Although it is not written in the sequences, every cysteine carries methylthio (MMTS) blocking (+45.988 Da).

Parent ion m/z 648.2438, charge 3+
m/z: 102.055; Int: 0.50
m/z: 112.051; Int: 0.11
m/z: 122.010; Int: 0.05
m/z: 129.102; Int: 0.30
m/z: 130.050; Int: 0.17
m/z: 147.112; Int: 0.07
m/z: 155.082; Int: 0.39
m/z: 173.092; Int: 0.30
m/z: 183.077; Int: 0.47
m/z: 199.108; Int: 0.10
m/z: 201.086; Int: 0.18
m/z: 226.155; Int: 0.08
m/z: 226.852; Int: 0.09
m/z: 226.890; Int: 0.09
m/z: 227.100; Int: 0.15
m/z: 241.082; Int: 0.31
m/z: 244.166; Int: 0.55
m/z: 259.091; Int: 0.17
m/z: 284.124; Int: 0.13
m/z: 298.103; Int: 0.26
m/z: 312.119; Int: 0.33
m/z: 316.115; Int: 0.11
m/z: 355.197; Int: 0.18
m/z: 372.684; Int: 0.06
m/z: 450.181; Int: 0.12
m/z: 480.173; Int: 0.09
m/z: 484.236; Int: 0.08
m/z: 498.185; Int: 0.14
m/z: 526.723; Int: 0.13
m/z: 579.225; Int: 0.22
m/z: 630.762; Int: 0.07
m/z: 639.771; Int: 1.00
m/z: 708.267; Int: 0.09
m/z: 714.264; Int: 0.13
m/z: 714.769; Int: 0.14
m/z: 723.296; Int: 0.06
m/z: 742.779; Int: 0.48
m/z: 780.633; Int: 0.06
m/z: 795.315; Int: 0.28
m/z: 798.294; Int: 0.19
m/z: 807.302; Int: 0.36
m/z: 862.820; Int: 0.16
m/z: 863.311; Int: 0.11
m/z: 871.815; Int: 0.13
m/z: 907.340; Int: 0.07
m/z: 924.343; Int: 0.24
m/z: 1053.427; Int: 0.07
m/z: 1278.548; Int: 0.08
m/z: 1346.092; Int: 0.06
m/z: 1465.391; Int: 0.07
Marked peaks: a(1) 102.055 | y(1)-18 129.102 | y(1) 147.112 | a(2) 173.092 | b(2)-18 183.077 | b(2) 201.086 | y(2)-18 226.155 | int. EE-18 241.082 | y(2) 244.166 | int. EE 259.091 | int. EEG-18 298.103 | b(3)-18 312.119 | int. EEG 316.115 | int. PEK 355.197 | y(4) 450.181 | int. PEKE 484.236 | b(5)-18 498.185 | y(9)^2 526.723 | y(5) 579.225 | y(11)-18^2 630.762 | y(11)^2 639.771 | y(6) 708.267 | y(12)^2 714.264 | y(12)^2 M+1 714.769 | y(13)^2 742.779 | y(14)-18^2 798.294 | y(14)^2 807.302 | y(15)-18^2 862.820 | y(15)-17^2 863.311 | y(15)^2 871.815 | y(16)^2 907.340 | y(8) 924.343 | y(11) 1278.548
Leading candidate: EAEEGCPEKESEEGCPK 99%
Modifications: only the fixed ones | Precursor mass error: -0.2 ppm | Matched intensity: 79% | Bonds covered: 13 of 16 | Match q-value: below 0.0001 | Source protein: 17S U2 SnRNP complex component HTATSF1 (HTATSF1, O43719) | Species: Homo sapiens | Measured neutral mass: 1941.710 Da | Order taken from the database: P7-E8, E10-S11, G14-C15

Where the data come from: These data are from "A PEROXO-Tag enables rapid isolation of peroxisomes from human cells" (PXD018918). Sampled organism(s): Homo sapiens. The digest was prepared with trypsin. Spectrometer: Q Exactive HF-X.